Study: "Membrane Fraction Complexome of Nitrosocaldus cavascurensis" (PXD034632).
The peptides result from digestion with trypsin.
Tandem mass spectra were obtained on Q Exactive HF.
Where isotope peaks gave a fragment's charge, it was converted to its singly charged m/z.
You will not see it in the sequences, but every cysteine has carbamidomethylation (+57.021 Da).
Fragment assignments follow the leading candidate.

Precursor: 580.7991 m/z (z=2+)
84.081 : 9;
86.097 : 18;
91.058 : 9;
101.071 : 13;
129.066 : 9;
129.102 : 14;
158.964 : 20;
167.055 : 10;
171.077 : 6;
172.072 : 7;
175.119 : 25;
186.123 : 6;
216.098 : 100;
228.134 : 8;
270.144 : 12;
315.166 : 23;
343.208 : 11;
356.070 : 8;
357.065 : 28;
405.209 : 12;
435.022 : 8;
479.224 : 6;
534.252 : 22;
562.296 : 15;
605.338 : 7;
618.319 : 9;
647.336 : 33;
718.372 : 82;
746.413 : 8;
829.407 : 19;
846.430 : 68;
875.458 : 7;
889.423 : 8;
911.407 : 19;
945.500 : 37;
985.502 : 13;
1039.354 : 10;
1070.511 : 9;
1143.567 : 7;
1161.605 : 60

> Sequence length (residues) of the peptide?
Its length is 10 residues.

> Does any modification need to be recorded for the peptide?
No reportable modification.

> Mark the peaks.
175.119 (y_1), 405.209 (y_3), 534.252 (y_4), 647.336 (y_5), 718.372 (y_6), 846.430 (y_7), 945.500 (y_8), 216.098 (b_2), 315.166 (b_3), 829.407 (y_7-17), 228.134 (internal VQ), 86.097 (Imm-L/I), 101.071 (Imm-Q)

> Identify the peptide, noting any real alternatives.
TNVQAIETER, 0.99

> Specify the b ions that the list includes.
b2 and b3.

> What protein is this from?
Putative Surface associated S-layer protein (NCAV_0187, A0A2K5AP30), residues 1051 to 1060.